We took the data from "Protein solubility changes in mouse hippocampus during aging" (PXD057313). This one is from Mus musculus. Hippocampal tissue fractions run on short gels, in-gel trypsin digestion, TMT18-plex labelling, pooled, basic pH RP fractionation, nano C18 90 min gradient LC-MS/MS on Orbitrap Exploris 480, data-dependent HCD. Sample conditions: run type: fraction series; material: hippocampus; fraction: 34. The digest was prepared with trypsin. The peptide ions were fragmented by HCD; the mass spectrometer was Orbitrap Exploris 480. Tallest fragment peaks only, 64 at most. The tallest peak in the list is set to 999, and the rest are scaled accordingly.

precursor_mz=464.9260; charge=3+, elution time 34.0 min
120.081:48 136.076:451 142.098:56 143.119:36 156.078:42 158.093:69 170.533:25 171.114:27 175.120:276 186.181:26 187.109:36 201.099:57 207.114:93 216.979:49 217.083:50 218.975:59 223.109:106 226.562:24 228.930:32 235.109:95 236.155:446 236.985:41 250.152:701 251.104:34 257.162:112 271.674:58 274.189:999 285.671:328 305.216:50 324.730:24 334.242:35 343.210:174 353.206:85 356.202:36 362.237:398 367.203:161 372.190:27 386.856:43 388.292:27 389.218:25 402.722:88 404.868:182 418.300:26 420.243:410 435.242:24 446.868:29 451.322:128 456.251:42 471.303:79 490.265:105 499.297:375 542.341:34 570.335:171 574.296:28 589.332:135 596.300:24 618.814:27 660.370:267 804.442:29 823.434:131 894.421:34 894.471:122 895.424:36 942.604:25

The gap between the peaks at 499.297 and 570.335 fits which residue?
The gap equals 71.038 and corresponds to alanine (A), which has a residue mass of 71.037.

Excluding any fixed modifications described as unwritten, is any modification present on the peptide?
Yes. Present: a TMTpro tag on the N-terminus.

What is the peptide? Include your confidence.
[TMTpro]-GHAYAVTDVR
ID confidence: 99%
Not ruled out: none in contention

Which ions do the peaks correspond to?
- 175.120: y1
- 274.189: y2
- 389.218: y3
- 490.265: y4
- 589.332: y5
- 660.370: y6
- 823.434: y7
- 894.471: y8
- 362.237: b1
- 499.297: b2
- 250.152: b2 2+
- 570.335: b3
- 285.671: b3 2+
- 367.203: b4 2+
- 804.442: b5
- 402.722: b5 2+
- 158.093: y1-NH3
- 257.162: y2-NH3
- 372.190: y3-NH3
- 334.242: a1
- 471.303: a2
- 542.341: a3
- 143.119: int. AV-CO
- 171.114: int. AV
- 207.114: int. AY-CO
- 217.083: int. TD
- 235.109: int. AY
- 136.076: immonium Y
- 305.216: tag ion

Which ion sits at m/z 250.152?
The ion b2 2+ gives the peak at m/z 250.152; it corresponds to the first 2 residues (GH), charge 2+.

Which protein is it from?
Calpain-5 (Capn5, O08688), residues 251 to 260.

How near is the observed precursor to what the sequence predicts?
Calc. m/z 464.9233, error +5.7 ppm.